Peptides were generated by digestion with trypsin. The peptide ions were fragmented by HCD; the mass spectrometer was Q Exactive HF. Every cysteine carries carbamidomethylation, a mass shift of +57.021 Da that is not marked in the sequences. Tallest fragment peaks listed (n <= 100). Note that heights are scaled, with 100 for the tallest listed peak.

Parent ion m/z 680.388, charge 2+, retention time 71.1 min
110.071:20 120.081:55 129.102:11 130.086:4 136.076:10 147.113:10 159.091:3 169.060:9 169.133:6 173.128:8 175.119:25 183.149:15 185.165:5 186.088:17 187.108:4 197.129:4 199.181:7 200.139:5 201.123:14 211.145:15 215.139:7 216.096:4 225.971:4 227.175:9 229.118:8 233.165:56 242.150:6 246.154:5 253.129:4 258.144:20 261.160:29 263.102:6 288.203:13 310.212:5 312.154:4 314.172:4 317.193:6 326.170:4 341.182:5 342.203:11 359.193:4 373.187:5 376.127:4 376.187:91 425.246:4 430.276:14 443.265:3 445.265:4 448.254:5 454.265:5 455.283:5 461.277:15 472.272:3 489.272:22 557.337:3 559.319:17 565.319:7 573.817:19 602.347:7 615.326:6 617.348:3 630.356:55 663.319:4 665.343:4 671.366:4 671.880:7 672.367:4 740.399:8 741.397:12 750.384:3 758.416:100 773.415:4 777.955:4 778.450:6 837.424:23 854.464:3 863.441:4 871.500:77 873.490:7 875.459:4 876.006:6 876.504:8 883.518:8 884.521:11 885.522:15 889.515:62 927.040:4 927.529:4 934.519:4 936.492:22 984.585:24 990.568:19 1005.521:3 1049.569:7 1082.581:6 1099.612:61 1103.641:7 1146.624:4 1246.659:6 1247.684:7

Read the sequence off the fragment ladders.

Precursor m/z 680.388, charge 2+, neutral mass 1358.761 Da.

Stepping through the y ions from the C-terminus, beginning from water plus a proton (19.018):
y1 175.119: +156.101 = R
y2 246.154: +71.035 = A
y3 317.193: +71.039 = A
y4 430.276: +113.083 = L/I
y5 559.319: +129.043 = E
y6 630.356: +71.037 = A
y7 758.416: +128.060 = Q
y8 871.500: +113.084 = L/I
y9 984.585: +113.085 = L/I
y10 1099.612: +115.027 = D
What is left from the last y ion to MH+: 260.16 = possibly F + L/I (order not shown)

b ladder from the N-terminus, baseline proton = 1.007:
b2 261.160: +260.153 = possibly F + L/I (order not shown)
b3 376.187: +115.027 = D
b4 489.272: +113.085 = L/I

Result: [260.153]DLLQAELAAR, incomplete where a mass is shown. L = Leu or Ile.

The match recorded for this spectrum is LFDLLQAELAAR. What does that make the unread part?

260.153 = LF (calculated 260.152)
The whole peptide comes to 1358.756 Da, against 1358.761 measured.

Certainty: near certain, 99%
Marked peaks: 120.081 immonium F, 175.119 y1, 199.181 int LL-CO, 201.123 int DL-CO, 227.175 int LL, 229.118 int DL, 233.165 a2, 242.150 int LQ, 246.154 y2, 261.160 b2, 263.102 int FD, 314.172 int AEL, 317.193 y3, 342.203 int DLL, 376.187 b3, 430.276 y4, 461.277 a4, 489.272 b4, 559.319 y5, 615.326 y11-NH3++, 630.356 y6, 740.399 y7-H2O, 758.416 y7, 871.500 y8, 984.585 y9, 1082.581 y10-NH3, 1099.612 y10